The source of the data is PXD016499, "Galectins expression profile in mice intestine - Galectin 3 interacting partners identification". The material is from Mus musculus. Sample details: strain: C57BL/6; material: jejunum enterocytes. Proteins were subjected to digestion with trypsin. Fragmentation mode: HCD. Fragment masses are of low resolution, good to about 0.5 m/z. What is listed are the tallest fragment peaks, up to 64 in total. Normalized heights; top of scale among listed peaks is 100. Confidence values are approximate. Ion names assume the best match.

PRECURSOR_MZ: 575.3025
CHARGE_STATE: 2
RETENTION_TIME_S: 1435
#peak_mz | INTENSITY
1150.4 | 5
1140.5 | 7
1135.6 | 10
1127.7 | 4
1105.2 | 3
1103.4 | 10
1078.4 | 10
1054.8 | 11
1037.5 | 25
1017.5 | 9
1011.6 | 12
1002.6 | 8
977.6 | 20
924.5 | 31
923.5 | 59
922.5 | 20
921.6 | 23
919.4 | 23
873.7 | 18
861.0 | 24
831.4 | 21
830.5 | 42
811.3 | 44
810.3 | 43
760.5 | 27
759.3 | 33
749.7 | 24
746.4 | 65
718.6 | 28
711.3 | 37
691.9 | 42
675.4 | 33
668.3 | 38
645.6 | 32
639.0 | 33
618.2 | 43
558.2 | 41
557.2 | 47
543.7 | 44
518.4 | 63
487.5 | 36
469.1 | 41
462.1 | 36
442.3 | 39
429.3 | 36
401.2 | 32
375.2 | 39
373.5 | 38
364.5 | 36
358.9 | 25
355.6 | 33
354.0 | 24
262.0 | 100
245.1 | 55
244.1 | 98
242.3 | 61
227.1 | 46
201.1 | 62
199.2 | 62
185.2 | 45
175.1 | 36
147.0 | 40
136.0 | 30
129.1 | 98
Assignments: 147.0: y1, 262.0: y2, 518.4: y9++, 185.2: b2, 242.3: b3, 759.3: b7, 1002.6: b9, 129.1: y1-H2O, 1017.5: y9-H2O
Likeliest peptide: LAGIQEFQDK at M+1
Conf.: 85%
Other candidates: SSSLSRKDNR 10%
Mods: none
Formula: C51H81N13O17
Share of listed intensity explained: 20%
Cleavages seen: 6 of 9
Neutral mass: 1148.590 Da (M+1 peak)